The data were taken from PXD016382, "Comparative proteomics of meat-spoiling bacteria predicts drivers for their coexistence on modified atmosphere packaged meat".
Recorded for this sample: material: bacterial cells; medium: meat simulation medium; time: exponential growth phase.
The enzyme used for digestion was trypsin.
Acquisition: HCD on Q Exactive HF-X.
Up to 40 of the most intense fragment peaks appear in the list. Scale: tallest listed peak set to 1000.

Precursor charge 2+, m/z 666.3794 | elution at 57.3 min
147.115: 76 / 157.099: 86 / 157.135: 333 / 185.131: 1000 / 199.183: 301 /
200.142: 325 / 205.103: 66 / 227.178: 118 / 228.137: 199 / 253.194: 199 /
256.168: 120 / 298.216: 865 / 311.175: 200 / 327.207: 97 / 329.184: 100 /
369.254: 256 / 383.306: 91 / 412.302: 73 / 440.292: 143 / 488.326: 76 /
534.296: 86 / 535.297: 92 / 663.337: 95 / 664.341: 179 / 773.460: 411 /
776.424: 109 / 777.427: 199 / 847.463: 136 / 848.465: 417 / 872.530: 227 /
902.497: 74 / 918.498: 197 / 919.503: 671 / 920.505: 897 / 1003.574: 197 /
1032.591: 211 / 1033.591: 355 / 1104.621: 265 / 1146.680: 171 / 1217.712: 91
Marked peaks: 200.14 a2, 228.14 b2, 311.18 b3-H2O, 329.18 b3, 488.33 y4, 773.46 y7, 872.53 y8, 1003.57 y9, 1104.62 y10, 1217.71 y11
Possible sequences:
1) NLTMVGLDVTLR [secure]
PTMs: none; Error: +12.3 ppm; Observed mass: 1330.744 Da; Order not fixed by the main ion series: G6-D8, V9-R12
Probable second peptide in the scan: IALIAALENTATK/2 at m/z 664.90, with 147.12 y1, 185.13 b2, 298.22 b3, 534.30 y5, 663.34 y6, 776.42 y7, 847.46 y8, 918.50 y9